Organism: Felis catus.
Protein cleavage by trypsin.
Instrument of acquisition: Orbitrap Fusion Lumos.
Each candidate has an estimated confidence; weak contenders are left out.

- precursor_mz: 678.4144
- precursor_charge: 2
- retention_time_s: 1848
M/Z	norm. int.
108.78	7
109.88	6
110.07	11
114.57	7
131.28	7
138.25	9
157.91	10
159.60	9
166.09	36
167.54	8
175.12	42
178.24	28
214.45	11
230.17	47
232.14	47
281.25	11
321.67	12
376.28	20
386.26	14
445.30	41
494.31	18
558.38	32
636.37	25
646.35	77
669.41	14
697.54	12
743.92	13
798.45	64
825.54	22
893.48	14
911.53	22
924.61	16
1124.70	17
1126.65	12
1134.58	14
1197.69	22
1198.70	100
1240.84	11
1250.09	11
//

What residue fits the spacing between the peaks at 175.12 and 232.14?
The spacing comes out at 57.02. That corresponds to glycine (G), residue mass 57.02.

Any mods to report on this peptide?
Yes. Modification(s): a TMT 6/10/11-plex tag on K2.

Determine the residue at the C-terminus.
R (arginine).

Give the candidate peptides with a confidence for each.
- SK(tmt)LPGIVAEGR [secure]

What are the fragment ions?
798.45 -> y8 | 232.14 -> y2 | 230.17 -> whole tag | 175.12 -> y1 | 445.30 -> b2 | 558.38 -> b3 | 825.54 -> b6 | 911.53 -> y9 | 1124.70 -> b9 | 924.61 -> b7 | 669.41 -> parent-H2O^2

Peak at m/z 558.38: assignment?
Ion: b3. m/z: 558.38. Corresponds to the first 3 residues (SKL), charge 1+.

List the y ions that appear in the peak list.
y1, y2, y8 and y9.

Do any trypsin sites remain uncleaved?
Total missed: 1 (after K2).

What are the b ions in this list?
b2, b3, b6, b7 and b9.